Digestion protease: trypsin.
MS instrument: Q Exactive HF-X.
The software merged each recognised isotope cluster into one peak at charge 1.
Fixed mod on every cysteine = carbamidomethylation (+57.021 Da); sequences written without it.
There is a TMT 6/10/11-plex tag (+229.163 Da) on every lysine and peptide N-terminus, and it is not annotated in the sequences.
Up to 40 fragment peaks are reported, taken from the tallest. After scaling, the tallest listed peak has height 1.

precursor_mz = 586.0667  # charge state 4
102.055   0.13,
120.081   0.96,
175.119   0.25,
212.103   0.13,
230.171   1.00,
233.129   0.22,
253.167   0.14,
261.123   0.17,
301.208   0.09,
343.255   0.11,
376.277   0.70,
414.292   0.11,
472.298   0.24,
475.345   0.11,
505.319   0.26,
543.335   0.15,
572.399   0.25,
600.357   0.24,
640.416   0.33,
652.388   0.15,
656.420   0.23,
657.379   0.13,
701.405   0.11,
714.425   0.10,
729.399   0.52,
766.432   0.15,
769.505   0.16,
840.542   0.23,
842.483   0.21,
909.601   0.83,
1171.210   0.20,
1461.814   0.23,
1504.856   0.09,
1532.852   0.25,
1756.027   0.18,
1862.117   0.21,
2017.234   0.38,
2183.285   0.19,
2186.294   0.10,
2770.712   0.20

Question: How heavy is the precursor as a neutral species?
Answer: Result 2340.238 Da; calc: (m/z − 1.00728) × 4.

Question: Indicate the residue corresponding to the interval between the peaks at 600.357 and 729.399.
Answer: The separation is 129.042, consistent with glutamate (E) at residue mass 129.043.

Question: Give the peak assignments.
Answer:
y1 +K: 376.277
y2 +E: 505.319
y2++: 253.167
y3 +F: 652.388
y4 +N: 766.432
b1 +L: 343.255
b2 +E: 472.298
b3 +Q: 600.357
b4 +E: 729.399
b5 +L: 842.483
a4: 701.405
imm. E: 102.055
imm. F: 120.081
intact tag: 230.171

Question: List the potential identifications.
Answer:
#1 LEQELFSGGNTGINFEK, probability 0.99

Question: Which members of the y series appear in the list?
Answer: y1, y2, y3 and y4.

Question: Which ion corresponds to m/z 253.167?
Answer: m/z 253.167 is assigned as y2++, that is, the last 2 residues (EK), charge 2+.

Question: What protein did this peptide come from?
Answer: ATP-dependent RNA helicase DDX3X (DDX3X, O00571), residues 146 to 162 (other genes whose proteins hold it: 1).